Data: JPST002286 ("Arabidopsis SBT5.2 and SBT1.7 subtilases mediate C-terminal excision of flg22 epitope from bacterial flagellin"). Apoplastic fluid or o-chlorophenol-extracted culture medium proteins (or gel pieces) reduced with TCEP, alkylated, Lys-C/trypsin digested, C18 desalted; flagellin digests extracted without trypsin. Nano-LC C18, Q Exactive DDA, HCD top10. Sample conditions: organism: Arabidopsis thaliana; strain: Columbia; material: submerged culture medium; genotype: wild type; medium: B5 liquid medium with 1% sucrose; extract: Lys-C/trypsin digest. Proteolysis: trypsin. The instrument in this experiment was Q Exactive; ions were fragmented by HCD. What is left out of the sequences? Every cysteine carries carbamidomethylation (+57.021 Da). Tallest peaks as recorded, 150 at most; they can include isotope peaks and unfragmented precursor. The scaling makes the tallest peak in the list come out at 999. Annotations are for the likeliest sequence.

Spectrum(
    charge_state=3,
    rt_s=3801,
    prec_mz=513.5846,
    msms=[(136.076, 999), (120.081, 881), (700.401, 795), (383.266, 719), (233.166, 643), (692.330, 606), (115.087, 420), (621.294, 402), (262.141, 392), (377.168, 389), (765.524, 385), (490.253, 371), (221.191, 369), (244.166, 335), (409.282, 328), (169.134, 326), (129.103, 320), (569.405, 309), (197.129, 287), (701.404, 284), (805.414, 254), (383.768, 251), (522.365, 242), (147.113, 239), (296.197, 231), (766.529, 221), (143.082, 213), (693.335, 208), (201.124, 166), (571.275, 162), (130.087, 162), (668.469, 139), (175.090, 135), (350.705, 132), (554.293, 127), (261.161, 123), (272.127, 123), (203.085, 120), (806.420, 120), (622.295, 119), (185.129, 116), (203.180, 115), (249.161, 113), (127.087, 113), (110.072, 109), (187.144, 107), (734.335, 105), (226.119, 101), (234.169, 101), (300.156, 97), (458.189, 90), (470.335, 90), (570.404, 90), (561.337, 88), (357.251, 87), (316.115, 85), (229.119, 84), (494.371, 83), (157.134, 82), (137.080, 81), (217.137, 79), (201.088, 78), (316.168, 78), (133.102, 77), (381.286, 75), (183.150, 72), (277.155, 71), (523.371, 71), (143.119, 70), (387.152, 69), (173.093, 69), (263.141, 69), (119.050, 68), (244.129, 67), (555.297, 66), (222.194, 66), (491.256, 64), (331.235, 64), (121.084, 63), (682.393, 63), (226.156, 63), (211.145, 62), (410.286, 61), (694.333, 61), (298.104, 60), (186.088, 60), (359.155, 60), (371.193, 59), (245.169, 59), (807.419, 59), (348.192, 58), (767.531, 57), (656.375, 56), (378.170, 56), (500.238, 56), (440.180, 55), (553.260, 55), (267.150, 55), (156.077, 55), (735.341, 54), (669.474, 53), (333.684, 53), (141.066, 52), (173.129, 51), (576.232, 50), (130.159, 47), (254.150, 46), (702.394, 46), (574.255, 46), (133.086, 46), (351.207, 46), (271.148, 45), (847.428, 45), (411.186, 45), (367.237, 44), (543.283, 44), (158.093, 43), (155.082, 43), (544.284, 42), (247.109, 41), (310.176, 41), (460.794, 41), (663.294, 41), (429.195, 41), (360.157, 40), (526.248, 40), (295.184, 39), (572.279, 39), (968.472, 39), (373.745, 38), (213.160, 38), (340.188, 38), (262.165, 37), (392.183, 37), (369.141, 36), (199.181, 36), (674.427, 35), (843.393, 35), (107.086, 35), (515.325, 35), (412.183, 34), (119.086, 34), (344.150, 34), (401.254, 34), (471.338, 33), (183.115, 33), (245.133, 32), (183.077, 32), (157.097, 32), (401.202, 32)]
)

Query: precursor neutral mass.
Subtract 1.00728 from the m/z and multiply the result by 3: 1537.732 Da.

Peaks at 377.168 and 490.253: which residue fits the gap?
The separation is 113.085, consistent with leucine or isoleucine (L/I) at residue mass 113.084.

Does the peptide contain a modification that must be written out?
None to report.

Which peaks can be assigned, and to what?
115.087 -> a2+, 129.103 -> y1-H2O+, 130.087 -> y1-NH3+, 136.076 -> Imm-Y, 137.080 -> Imm-Y isotope, 143.082 -> b2+, 147.113 -> y1+, 244.129 -> a3+, 262.141 -> y2+, 263.141 -> y2+ isotope, 272.127 -> b3+, 298.104 -> internal EAD-H2O, 300.156 -> internal ADL, 316.115 -> internal EAD, 316.168 -> internal LAM, 348.192 -> internal YLA, 359.155 -> y3-H2O+, 377.168 -> y3+, 378.170 -> y3+ isotope, 387.152 -> internal AEAD, 392.183 -> internal DLY, 440.180 -> b5-H2O+, 458.189 -> b5+, 490.253 -> y4+, 491.256 -> y4+ isotope, 543.283 -> a6+, 553.260 -> b6-H2O+, 571.275 -> b6+, 572.279 -> b6+ isotope, 621.294 -> y5+, 622.295 -> y5+ isotope, 692.330 -> y6+, 693.335 -> y6+ isotope, 694.333 -> y6+ 2nd isotope, 734.335 -> b7+, 735.341 -> b7+ isotope, 805.414 -> y7+, 806.420 -> y7+ isotope, 807.419 -> y7+ 2nd isotope, 847.428 -> b8+, 968.472 -> y8+

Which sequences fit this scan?
AAEADLYLAMIDDK
Reliability: confident

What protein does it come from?
Alpha-amylase 1 (AMY1, Q8VZ56, Arabidopsis thaliana), residues 376 to 389 (shared; other genes: 2).